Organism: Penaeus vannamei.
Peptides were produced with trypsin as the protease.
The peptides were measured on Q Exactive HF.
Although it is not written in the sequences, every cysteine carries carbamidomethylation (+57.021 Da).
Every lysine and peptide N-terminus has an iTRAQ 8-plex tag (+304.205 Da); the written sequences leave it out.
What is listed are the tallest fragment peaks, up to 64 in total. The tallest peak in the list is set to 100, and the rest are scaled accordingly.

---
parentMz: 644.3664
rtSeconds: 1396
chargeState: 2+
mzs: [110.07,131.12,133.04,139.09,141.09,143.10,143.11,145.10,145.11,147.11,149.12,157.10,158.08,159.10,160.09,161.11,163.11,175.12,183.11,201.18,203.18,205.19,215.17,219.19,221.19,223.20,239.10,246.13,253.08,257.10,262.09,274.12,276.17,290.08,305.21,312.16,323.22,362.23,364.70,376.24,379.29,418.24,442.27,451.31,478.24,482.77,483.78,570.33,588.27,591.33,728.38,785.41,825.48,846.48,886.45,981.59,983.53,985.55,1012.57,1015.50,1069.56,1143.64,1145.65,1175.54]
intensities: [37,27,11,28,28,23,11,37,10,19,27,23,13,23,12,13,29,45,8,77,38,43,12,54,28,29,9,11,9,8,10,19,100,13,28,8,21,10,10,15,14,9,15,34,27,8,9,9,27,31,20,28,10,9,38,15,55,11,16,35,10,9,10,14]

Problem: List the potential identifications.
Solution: HQLLTDTR (prob. 0.95)

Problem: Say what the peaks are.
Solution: y2 at 276.17; y1 at 175.12; imm(H) at 110.07; b6 at 1012.57; b1 at 442.27; b2 at 570.33; y7 at 846.48

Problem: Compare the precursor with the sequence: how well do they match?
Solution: A theoretical m/z of 644.3698 puts the error at -5.2 ppm.

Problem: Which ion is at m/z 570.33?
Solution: Peak at m/z 570.33, assigned b2: the first 2 residues (HQ), charge 1+.

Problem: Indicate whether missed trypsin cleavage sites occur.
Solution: The peptide contains none.

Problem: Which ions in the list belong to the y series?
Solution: y1, y2 and y7.